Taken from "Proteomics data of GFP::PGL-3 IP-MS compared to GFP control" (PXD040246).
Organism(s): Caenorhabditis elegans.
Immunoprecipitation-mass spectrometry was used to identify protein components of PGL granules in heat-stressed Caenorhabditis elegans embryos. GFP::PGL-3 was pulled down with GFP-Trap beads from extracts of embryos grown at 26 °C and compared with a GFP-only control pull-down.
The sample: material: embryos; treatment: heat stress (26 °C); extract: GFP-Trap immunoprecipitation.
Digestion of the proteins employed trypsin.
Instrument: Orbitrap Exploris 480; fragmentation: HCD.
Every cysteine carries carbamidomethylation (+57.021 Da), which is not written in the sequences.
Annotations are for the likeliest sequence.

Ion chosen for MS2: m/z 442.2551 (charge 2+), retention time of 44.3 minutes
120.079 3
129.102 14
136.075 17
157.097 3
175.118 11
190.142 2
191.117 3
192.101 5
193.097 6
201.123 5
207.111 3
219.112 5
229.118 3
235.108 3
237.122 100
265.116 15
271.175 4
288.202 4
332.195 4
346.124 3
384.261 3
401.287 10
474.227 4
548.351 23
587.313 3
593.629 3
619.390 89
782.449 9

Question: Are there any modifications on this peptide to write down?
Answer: No, nothing to report.

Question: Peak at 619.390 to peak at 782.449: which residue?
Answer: Gap: 163.059 | Match: tyrosine (Y) | Residue mass: 163.063

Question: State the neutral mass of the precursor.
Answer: Result 882.496 Da; calc: (m/z − 1.00728) × 2.

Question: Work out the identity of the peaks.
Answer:
y1: 175.118
y2: 288.202
y3: 401.287
y4: 548.351
y5: 619.390
y6: 782.449
b2: 265.116
y2-NH3: 271.175
y3-NH3: 384.261
a2: 237.122
int AF-CO: 191.117
int YA-CO: 207.111
int AF: 219.112
int YA: 235.108
int AFL: 332.195
imm F: 120.079
imm Y: 136.075

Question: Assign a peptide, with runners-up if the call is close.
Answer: TYAFLLR, near certain

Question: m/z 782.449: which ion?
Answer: That peak, m/z 782.449, is y6: the last 6 residues (YAFLLR), charge 1+.